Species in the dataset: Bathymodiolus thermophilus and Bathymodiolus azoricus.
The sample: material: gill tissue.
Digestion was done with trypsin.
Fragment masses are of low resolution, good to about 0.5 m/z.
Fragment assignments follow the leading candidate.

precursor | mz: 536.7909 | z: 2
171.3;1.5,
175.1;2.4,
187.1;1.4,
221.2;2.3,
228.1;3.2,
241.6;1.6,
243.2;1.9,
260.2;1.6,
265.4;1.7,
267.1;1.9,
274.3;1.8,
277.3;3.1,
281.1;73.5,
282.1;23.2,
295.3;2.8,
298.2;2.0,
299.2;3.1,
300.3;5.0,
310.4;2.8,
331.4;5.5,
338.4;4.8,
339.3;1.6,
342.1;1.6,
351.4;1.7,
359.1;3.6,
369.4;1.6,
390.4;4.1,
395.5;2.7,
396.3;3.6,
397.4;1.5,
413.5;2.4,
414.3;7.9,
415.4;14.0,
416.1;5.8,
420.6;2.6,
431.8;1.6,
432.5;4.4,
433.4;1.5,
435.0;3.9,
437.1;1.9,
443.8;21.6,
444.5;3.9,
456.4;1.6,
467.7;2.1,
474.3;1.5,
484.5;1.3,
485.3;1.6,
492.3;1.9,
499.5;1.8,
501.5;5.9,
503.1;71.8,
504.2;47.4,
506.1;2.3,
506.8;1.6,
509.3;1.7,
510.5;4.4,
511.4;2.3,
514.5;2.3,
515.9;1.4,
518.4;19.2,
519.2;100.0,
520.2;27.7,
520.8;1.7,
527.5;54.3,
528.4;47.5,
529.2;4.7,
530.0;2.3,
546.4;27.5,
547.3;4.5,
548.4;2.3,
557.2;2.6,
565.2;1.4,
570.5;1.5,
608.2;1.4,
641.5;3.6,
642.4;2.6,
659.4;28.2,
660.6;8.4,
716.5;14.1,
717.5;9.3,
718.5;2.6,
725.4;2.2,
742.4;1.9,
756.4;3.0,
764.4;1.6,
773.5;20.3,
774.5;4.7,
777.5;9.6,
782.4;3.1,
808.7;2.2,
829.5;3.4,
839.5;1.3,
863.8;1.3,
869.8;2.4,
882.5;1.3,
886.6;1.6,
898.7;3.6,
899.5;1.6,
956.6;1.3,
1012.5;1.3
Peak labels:
- 175.1: y1
- 300.3: b3
- 331.4: y3
- 396.3: b4-H2O
- 415.4: y4-NH3
- 432.5: y4
- 433.4: y4+i
- 443.8: y8²⁺
- 546.4: y5
- 547.3: y5+i
- 659.4: y6
- 660.6: y6+i
- 725.4: b7-NH3
- 756.4: y7-NH3
- 773.5: y7
- 774.5: y7+i
- 782.4: b8-NH3
- 898.7: b9
- 899.5: b9+i
Call: ADLNLNTGVR
Match confidence: 0.99
Elemental formula: C44H77N15O16
Calculated mass: 1071.5673 Da
Share of listed intensity explained: 20%
Observed mass: 1071.567 Da